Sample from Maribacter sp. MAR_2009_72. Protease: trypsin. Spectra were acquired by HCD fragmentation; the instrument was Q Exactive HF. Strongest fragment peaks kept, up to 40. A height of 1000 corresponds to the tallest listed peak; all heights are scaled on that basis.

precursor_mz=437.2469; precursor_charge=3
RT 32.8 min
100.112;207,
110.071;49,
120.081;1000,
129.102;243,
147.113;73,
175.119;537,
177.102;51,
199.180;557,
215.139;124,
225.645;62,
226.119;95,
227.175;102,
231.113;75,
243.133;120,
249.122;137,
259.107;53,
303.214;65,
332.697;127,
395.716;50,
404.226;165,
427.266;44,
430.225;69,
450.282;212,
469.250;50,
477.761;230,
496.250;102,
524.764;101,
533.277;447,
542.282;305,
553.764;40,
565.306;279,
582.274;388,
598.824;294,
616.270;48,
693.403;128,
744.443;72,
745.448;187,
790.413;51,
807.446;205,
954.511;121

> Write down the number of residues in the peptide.
10 residues long.

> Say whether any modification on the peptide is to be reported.
No reportable modification.

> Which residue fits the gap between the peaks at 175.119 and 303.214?
A residue mass of 128.095, that of lysine (K), matches the observed gap of 128.095.

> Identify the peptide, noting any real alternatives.
IIEFNKDFKR
Assignment confidence: very strong

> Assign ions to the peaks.
- 175.119: y1
- 303.214: y2
- 450.282: y3
- 225.645: y3^2+
- 565.306: y4
- 693.403: y5
- 807.446: y6
- 404.226: y6^2+
- 954.511: y7
- 477.761: y7^2+
- 542.282: y8^2+
- 598.824: y9^2+
- 227.175: b2
- 790.413: y6-NH3
- 395.716: y6-NH3^2+
- 469.250: y7-NH3^2+
- 533.277: y8-H2O^2+
- 199.180: a2
- 215.139: int. IE-CO
- 243.133: int. IE
- 120.081: imm(F)

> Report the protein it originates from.
Small ribosomal subunit protein bS1 (SAMN05192540_0069, A0A1H4J1W1, Maribacter dokdonensis), residues 546 to 555; the same sequence is also encoded elsewhere (other genes: 2).